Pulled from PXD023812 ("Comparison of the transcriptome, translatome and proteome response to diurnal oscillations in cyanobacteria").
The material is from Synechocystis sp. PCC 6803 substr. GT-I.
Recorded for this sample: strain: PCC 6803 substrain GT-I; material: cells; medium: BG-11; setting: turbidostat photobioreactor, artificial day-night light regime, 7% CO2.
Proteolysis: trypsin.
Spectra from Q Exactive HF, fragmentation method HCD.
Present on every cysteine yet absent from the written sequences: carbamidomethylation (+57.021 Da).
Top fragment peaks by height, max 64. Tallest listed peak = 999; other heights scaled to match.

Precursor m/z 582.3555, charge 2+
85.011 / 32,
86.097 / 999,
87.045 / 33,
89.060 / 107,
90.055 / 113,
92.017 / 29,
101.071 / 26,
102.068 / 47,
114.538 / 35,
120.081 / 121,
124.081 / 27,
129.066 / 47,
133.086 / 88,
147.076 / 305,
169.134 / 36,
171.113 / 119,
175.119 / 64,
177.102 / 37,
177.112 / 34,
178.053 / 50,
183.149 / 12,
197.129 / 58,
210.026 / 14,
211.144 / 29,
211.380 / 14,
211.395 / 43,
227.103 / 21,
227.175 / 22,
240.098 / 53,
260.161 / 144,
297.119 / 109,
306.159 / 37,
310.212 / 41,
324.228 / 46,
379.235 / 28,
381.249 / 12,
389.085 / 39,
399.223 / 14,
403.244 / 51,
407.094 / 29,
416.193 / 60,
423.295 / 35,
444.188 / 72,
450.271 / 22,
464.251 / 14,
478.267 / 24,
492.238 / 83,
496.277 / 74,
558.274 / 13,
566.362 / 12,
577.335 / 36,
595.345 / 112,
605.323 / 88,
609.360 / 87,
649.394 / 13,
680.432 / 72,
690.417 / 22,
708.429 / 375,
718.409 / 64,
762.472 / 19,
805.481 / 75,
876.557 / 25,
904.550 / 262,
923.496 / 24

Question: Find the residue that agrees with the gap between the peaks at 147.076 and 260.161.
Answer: The residue mass of leucine or isoleucine (L/I) is 113.084, which matches the gap of 113.085.

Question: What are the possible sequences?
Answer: VPILGDLPVIGA (confidence 0.99)

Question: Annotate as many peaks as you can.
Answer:
  86.10 immonium L/I
  708.43 b7
  147.08 y2
  904.55 b9
  260.16 y3
  171.11 internal-LG
  90.06 y1
  595.35 b6
  609.36 internal-PILGDL
  805.48 b8
  496.28 internal-PILGD
  680.43 a7
  197.13 b2
  129.07 y2-H2O
  324.23 internal-PIL
  310.21 b3
  577.34 b6-H2O
  169.13 a2
  423.30 b4
  211.14 internal-PI
  876.56 a9
  690.42 b7-H2O
  227.18 internal-IL
  399.22 internal-ILGD
  183.15 internal-PI-CO
  381.25 internal-PILG

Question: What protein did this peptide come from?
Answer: General secretion pathway protein D (gspD, P74189), residues 718 to 729.